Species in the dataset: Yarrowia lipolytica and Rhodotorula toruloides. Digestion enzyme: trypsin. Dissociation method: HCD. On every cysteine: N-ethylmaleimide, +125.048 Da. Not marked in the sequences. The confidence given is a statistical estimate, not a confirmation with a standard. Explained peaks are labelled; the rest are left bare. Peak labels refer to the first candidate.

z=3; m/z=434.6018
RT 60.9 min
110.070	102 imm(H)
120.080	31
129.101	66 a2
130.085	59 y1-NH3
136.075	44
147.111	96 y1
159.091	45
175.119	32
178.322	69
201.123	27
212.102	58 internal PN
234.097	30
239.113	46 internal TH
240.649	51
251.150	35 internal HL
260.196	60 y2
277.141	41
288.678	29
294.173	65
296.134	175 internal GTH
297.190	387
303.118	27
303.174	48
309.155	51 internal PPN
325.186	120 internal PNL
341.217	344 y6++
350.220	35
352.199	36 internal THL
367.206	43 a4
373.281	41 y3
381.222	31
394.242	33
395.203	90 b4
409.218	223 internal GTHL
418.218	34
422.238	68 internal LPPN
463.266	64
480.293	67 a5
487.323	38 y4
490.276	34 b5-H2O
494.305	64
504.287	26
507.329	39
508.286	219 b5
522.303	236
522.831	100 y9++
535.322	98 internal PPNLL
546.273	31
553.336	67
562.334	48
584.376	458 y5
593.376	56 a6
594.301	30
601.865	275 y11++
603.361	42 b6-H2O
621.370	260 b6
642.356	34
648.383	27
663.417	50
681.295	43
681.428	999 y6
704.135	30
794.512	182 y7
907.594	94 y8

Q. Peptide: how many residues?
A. Length: 12 residues.

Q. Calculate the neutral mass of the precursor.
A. With 1.00728 as the proton mass, (m/z − 1.00728) × 3 = 1300.784 Da.

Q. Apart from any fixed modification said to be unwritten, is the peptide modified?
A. The answer is no.

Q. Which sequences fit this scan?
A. VGTHLLPPNLLK (prob. 99%)

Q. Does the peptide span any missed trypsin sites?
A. There are none.

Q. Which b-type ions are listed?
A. b4, b5 and b6.